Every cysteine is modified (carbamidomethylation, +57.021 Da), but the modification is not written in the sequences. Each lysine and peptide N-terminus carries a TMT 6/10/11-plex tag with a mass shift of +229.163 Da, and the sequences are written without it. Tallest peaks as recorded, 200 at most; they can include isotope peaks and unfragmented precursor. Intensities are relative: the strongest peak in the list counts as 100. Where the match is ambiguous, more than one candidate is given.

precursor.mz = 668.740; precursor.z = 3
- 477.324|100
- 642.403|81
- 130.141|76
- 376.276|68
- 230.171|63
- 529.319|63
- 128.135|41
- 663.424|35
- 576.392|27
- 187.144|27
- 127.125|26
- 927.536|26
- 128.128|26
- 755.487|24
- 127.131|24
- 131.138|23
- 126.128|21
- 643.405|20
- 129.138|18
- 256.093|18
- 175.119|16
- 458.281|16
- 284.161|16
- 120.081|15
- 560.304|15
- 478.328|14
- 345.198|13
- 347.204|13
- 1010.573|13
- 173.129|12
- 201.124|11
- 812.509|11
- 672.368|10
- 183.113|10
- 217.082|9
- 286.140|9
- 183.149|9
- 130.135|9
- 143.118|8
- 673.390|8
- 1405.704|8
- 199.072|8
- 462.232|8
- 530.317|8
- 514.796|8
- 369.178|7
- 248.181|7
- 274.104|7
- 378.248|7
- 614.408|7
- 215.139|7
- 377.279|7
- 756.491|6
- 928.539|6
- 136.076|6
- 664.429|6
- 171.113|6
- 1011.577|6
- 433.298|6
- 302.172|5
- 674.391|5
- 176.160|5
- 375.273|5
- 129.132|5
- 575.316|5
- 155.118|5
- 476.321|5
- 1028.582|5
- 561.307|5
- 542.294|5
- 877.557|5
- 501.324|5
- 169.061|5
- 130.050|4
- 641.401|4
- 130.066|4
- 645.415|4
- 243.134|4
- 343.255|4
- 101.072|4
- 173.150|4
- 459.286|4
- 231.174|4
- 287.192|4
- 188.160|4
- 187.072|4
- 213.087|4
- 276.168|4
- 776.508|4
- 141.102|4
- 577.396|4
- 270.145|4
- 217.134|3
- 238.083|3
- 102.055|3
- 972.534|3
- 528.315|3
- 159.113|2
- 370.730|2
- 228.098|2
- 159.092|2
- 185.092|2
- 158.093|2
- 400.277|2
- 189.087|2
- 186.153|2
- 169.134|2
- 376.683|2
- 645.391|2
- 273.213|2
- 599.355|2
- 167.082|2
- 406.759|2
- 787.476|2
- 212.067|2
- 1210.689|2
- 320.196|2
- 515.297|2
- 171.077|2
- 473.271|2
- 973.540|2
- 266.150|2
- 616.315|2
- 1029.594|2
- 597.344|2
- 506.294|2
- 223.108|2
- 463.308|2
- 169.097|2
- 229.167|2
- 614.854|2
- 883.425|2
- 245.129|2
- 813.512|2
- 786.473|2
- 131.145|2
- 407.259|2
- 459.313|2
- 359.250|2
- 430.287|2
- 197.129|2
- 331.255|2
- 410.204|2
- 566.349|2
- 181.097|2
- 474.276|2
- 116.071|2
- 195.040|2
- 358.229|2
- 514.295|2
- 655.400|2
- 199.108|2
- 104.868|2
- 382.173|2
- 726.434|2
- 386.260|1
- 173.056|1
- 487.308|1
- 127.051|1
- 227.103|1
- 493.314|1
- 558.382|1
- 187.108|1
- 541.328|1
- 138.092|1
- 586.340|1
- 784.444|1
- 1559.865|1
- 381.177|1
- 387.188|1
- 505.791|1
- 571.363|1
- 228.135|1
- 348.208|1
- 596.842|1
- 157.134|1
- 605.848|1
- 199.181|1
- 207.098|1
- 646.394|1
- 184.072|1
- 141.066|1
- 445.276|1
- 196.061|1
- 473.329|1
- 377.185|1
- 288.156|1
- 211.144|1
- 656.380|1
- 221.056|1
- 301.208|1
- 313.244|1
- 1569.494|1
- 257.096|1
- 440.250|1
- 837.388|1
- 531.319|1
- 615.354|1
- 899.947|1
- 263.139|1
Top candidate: DLAILGDTVTISVTK [99%]
Modified residues: only the fixed ones | Molecular formula: C84[13C]8H160N18[15N]2O28 | Calculated mass: 2003.1920 Da | Share of listed intensity explained: 74% | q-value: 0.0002 | Protein match: DNA sliding clamp PCNA (EMIHUDRAFT_456826, R1F7D1) | Stretches of unproven order: none
Interpreted peaks: 477.324 (y2); 642.403 (b4); 130.141 (reporter ion); 376.276 (y1); 230.171 (tag ion); 529.319 (b3); 128.135 (reporter ion); 663.424 (y4); 576.392 (y3); 187.144 (internal-TI-CO); 127.125 (reporter ion); 927.536 (b7); 128.128 (reporter ion); 755.487 (b5); 127.131 (reporter ion); 131.138 (reporter ion); 126.128 (reporter ion); 643.405 (b4 isotope); 129.138 (reporter ion); 256.093 (internal-GDT-H2O); 458.281 (b2); 284.161 (internal-TVT-H2O); 478.328 (y2 isotope); 345.198 (b1); 1010.573 (b8-H2O); 173.129 (internal-TV-CO); 201.124 (internal-TV); 812.509 (b6); 183.113 (internal-TV-H2O); 217.082 (internal-DT); 286.140 (internal-LGD); 130.135 (reporter ion); 143.118 (internal-LG-CO); 673.390 (y11-NH3++); 199.072 (internal-DT-H2O); 530.317 (b3 isotope); 274.104 (internal-GDT); 614.408 (a4); 215.139 (internal-TI); 377.279 (y1 isotope); 756.491 (b5 isotope); 928.539 (b7 isotope); 664.429 (y4 isotope); 171.113 (internal-LG); 1011.577 (b8-H2O isotope); 302.172 (internal-TVT); 129.132 (reporter ion); 1028.582 (b8); 877.557 (y6); 501.324 (a3); 645.415 (y4-H2O); 459.286 (b2 isotope); 231.174 (tag ion isotope); 776.508 (y5); 577.396 (y3 isotope); 270.145 (internal-SVT-H2O); 159.113 (internal-SV-CO); 189.087 (internal-DT-CO); 1210.689 (b10-H2O); 1029.594 (b8 isotope); 169.097 (internal-SV-H2O); 813.512 (b6 isotope); 131.145 (reporter ion); 459.313 (y2-H2O); 359.250 (y1-NH3); 430.287 (a2); 197.129 (internal-TI-H2O); 173.056 (internal-GD); 558.382 (y3-H2O); 187.108 (internal-SV); 387.188 (internal-LGDT); 288.156 (internal-SVT); 257.096 (internal-GDT-H2O isotope); 531.319 (b3 2nd isotope)

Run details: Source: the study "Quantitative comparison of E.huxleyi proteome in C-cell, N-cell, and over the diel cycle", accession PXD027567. The biological material was derived from Emiliania huxleyi. Enzyme: trypsin. Instrument and fragmentation method: Q Exactive HF, HCD.